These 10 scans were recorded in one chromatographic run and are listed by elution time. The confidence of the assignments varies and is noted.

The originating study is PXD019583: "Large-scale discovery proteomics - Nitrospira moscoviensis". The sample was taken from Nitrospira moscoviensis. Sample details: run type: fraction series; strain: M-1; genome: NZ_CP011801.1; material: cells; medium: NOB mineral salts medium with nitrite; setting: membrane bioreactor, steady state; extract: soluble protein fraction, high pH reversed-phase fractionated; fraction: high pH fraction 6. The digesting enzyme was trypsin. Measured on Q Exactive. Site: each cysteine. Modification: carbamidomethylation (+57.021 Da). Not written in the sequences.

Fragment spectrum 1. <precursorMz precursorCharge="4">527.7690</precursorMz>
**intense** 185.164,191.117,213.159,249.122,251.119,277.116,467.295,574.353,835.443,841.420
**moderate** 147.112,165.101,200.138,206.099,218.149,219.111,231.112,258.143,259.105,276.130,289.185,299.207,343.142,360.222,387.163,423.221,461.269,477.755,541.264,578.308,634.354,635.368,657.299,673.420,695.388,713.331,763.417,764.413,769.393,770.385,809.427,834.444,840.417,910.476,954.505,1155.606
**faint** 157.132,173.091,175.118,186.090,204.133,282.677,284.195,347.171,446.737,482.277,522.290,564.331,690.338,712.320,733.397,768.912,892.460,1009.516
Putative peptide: MFEFQAAKPGTHQIVFEK
Chance of being right: 90%
Marked peaks: 147.112 = y1, 423.221 = y3, 522.290 = y4, 635.368 = y5, 1155.606 = y10, 578.308 = y10^2, 258.143 = y2-H2O, 768.912 = y14-NH3^2, 251.119 = a2
Probable second peptide in the scan: KGLPAPMNTVLTAAAK (3+, m/z 528.30): 218.149 = y2, 289.185 = y3, 299.207 = b3, 360.222 = y4, 461.269 = y5, 467.295 = b5, 574.353 = y6, 673.420 = y7, 695.388 = b7, 809.427 = b8, 910.476 = b9

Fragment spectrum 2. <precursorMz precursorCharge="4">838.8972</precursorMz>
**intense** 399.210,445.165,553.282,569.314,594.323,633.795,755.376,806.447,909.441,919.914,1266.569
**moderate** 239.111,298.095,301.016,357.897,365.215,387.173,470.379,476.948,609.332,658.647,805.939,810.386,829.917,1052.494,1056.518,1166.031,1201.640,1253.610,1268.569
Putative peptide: VVATHDASGALTEYVCHFKPGENNGEGISHR
Chance of being right: 60%
Marked peaks: 399.210 = y3, 569.314 = y5, 755.376 = y7, 1266.569 = y12, 633.795 = y12^2, 919.914 = y16^2, 1166.031 = y20^2, 909.441 = b10, 553.282 = b12-H2O^2, 239.111 = TH internal, 298.095 = CH internal, 445.165 = CHF internal

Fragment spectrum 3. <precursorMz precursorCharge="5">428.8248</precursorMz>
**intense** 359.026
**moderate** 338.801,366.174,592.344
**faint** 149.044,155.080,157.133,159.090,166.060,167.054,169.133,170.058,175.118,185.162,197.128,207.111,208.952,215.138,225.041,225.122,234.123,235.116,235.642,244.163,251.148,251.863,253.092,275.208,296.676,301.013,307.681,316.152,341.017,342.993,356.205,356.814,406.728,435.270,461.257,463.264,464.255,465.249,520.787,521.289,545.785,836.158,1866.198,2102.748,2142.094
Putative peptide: IHDVFLEHVMQQAPGYKK
Chance of being right: 90%
Marked peaks: 275.208 = y2, 592.344 = y5, 296.676 = y5^2, 251.148 = b2, 366.174 = b3, 465.249 = b4, 545.785 = b9^2

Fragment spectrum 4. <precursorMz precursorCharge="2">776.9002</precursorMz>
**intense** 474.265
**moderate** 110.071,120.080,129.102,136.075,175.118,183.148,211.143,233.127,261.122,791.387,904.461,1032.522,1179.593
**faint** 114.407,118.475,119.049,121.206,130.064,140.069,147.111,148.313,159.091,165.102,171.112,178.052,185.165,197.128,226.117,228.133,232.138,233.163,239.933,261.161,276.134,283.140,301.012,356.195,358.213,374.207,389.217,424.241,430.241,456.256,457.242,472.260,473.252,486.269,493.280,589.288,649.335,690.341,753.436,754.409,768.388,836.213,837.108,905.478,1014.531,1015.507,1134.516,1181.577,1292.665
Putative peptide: YPLFQLTTDPTTR
Chance of being right: 99%
Marked peaks: 175.118 = y1, 474.265 = y4, 589.288 = y5, 690.341 = y6, 791.387 = y7, 904.461 = y8, 1032.522 = y9, 1179.593 = y10, 1292.665 = y11, 261.122 = b2, 374.207 = b3, 649.335 = b5, 456.256 = y4-H2O, 457.242 = y4-NH3, 1014.531 = y9-H2O, 1015.507 = y9-NH3, 356.195 = b3-H2O, 233.127 = a2, 768.388 = precursor-NH3^2, 183.148 = PL-CO internal, 211.143 = PL internal, 276.134 = FQ internal, 358.213 = PLF internal, 389.217 = LFQ internal, 486.269 = PLFQ internal, 120.080 = imm. F, 136.075 = imm. Y

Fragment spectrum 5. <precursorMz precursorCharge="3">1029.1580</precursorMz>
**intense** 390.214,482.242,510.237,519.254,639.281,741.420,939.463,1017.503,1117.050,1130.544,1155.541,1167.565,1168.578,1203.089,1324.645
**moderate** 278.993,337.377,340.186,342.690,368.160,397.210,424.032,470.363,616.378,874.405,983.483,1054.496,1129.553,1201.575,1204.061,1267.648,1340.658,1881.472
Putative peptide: YGFANQATSIHRDDGLALTDCYIGATVR
Chance of being right: 90%
Marked peaks: 616.378 = y6, 939.463 = y8, 1054.496 = y9, 1155.541 = y10, 1117.050 = y20^2, 1167.565 = y21^2, 1203.089 = y22^2, 368.160 = b3

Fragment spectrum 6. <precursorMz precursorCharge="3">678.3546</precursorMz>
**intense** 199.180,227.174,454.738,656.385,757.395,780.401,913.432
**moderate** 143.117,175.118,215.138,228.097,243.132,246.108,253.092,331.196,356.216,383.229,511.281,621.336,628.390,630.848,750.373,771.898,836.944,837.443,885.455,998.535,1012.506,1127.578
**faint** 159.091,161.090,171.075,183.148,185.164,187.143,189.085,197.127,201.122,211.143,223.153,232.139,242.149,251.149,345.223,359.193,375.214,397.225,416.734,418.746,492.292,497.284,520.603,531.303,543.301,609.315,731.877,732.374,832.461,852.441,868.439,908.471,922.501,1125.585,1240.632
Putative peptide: AFRPAIHDLVYEEFLGR
Chance of being right: 99%
Marked peaks: 175.118 = y1, 232.139 = y2, 345.223 = y3, 492.292 = y4, 621.336 = y5, 750.373 = y6, 913.432 = y7, 1012.506 = y8, 1125.585 = y9, 1240.632 = y10, 375.214 = b3, 543.301 = b5, 656.385 = b6, 397.225 = b7^2, 908.471 = b8, 454.738 = b8^2, 511.281 = b9^2, 732.374 = y6-H2O, 628.390 = a6
Probable second peptide in the scan: LLELQPEWIGR (2+, m/z 677.38): 227.174 = b2, 356.216 = b3, 531.303 = y4, 757.395 = y6, 885.455 = y7, 998.535 = y8, 1127.578 = y9

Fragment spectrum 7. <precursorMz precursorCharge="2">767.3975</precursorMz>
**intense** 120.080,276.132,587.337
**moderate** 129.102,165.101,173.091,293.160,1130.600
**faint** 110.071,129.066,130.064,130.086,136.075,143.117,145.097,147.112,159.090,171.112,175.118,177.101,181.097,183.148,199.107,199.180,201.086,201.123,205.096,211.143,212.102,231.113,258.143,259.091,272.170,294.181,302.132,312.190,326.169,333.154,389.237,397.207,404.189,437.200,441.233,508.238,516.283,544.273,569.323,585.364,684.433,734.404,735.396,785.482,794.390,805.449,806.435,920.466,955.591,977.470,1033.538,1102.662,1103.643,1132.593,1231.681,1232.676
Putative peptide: AGFQPLDAFPTLEK
Chance of being right: 99%
Marked peaks: 147.112 = y1, 389.237 = y3, 587.337 = y5, 734.404 = y6, 805.449 = y7, 920.466 = y8, 1033.538 = y9, 1130.600 = y10, 129.066 = b2, 276.132 = b3, 404.189 = b4, 129.102 = y1-H2O, 130.086 = y1-NH3, 258.143 = y2-H2O, 569.323 = y5-H2O, 171.112 = PT-CO internal, 177.101 = GF-CO internal, 181.097 = PT-H2O internal, 183.148 = PL-CO internal, 199.107 = PT internal, 205.096 = GF internal, 211.143 = PL internal, 294.181 = PTL-H2O internal, 312.190 = PTL internal, 326.169 = PLD internal, 333.154 = GFQ internal, 397.207 = PLDA internal, 441.233 = PTLE internal, 544.273 = PLDAF internal, 120.080 = imm. F

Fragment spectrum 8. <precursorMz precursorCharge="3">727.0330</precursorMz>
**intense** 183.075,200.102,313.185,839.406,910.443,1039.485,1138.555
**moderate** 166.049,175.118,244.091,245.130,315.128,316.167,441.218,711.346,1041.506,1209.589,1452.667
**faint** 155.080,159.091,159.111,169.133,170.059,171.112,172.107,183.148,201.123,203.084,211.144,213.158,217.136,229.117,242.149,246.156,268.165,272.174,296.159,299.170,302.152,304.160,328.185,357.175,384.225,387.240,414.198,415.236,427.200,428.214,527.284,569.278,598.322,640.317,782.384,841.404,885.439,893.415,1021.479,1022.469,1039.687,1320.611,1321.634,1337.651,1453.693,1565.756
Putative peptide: AQLMAVLDQAVEAGAAAQHER
Chance of being right: 99%
Marked peaks: 175.118 = y1, 304.160 = y2, 441.218 = y3, 569.278 = y4, 640.317 = y5, 711.346 = y6, 782.384 = y7, 839.406 = y8, 910.443 = y9, 1039.485 = y10, 1138.555 = y11, 1209.589 = y12, 1337.651 = y13, 1452.667 = y14, 1565.756 = y15, 200.102 = b2, 313.185 = b3, 893.415 = y9-NH3, 1021.479 = y10-H2O, 1022.469 = y10-NH3, 1320.611 = y13-NH3, 183.075 = b2-NH3, 296.159 = b3-NH3, 427.200 = b4-NH3, 172.107 = a2, 171.112 = AV internal, 201.123 = LD-CO internal, 203.084 = MA internal, 213.158 = VL internal, 217.136 = LM-CO internal, 229.117 = LD internal, 242.149 = QL internal, 244.091 = DQ internal, 245.130 = LM internal, 299.170 = QAV internal, 302.152 = MAV internal, 315.128 = DQA internal, 316.167 = LMA internal, 328.185 = VLD internal, 357.175 = LDQ internal, 414.198 = DQAV internal, 415.236 = LMAV internal, 428.214 = LDQA internal

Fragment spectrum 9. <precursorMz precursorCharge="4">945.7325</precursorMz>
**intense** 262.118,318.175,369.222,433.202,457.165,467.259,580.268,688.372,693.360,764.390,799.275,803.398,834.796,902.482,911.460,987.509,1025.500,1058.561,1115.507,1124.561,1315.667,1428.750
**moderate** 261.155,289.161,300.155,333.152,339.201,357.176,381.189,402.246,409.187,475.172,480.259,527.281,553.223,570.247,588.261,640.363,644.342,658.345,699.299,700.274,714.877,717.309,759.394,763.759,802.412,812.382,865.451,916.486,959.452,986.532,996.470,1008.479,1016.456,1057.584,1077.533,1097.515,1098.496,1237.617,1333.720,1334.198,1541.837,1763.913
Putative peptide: NSDGTIEIEGVPQIQVAQHPSTGALLVNFALFDGGGK
Chance of being right: 90%
Marked peaks: 261.155 = y3, 318.175 = y4, 433.202 = y5, 580.268 = y6, 693.360 = y7, 764.390 = y8, 911.460 = y9, 1025.500 = y10, 1124.561 = y11, 1763.913 = y18, 475.172 = b5, 588.261 = b6, 717.309 = b7, 1016.456 = b10, 1115.507 = b11, 1008.479 = y10-NH3, 1333.720 = y13-NH3, 457.165 = b5-H2O, 570.247 = b6-H2O, 699.299 = b7-H2O, 700.274 = b7-NH3, 812.382 = b8-H2O, 1097.515 = b11-H2O, 1098.496 = b11-NH3, 262.118 = NF internal, 300.155 = IEG internal, 333.152 = NFA internal, 339.201 = PQI internal, 467.259 = PQIQ internal, 527.281 = PSTGAL internal

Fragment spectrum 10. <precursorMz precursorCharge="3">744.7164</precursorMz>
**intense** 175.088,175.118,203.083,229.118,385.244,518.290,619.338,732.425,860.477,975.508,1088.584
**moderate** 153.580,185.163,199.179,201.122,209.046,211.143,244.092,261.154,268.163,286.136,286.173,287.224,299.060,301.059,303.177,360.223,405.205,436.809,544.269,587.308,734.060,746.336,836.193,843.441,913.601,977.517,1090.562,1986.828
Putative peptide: AMLDLSDIGEVIDQITLTER
Chance of being right: 99%
Marked peaks: 175.118 = y1, 405.205 = y3, 518.290 = y4, 619.338 = y5, 732.425 = y6, 860.477 = y7, 975.508 = y8, 1088.584 = y9, 203.083 = b2, 544.269 = b5, 746.336 = b7, 843.441 = y7-NH3, 175.088 = a2, 201.122 = LS internal, 229.118 = LD internal, 244.092 = DQ internal, 286.136 = DIG internal